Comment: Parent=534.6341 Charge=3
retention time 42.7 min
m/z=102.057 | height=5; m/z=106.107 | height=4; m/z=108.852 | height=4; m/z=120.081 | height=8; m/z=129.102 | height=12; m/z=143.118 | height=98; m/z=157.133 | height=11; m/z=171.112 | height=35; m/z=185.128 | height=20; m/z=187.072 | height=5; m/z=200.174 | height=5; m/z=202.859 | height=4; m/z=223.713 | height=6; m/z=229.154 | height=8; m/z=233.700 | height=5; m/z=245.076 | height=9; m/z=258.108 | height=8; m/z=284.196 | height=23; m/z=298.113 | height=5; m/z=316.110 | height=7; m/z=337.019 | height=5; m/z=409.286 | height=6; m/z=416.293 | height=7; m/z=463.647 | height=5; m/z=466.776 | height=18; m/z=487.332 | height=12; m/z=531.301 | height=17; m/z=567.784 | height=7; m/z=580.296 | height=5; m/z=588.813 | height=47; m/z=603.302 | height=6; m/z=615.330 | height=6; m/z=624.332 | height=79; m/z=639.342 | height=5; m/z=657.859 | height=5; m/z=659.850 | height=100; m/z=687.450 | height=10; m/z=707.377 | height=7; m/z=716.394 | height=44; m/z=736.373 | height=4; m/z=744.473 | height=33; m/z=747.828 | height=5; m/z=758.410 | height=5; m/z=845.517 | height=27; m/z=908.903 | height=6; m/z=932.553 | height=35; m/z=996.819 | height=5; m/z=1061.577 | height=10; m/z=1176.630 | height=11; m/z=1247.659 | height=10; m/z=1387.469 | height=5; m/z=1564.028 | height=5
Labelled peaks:
- 659.850: y(13)²⁺
- 143.118: a(2)
- 624.332: y(12)²⁺
- 588.813: y(11)²⁺
- 716.394: y(14)²⁺
- 932.553: y(9)
- 171.112: b(2)
- 744.473: y(7)
- 845.517: y(8)
- 284.196: b(3)
- 185.128: int(LA)
- 466.776: y(9)²⁺
- 531.301: y(10)²⁺
- 487.332: y(4)
- 157.133: int(LA-CO)
- 1176.630: y(11)
- 687.450: y(6)
- 1247.659: y(12)
- 1061.577: y(10)
- 245.076: int(DE)
- 258.108: int(AAD)
- 416.293: y(3)
- 707.377: y(14)-H2O²⁺
- 615.330: y(12)-H2O²⁺
- 187.072: int(AD)
- 580.296: y(11)-NH3²⁺
- 657.859: b(14)²⁺
Leading candidate: GILAADESTGSIAKRL
Conf.: 0.99
PTMs: none
Chemical formula: C68H120N20O24
Precursor error: +1.3 ppm
Explained intensity: 83%
Bonds covered: 12 of 15
Organism: Homo sapiens
Neutral mass: 1600.880 Da

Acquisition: Organism of origin: Homo sapiens. Fragment ions were generated by HCD.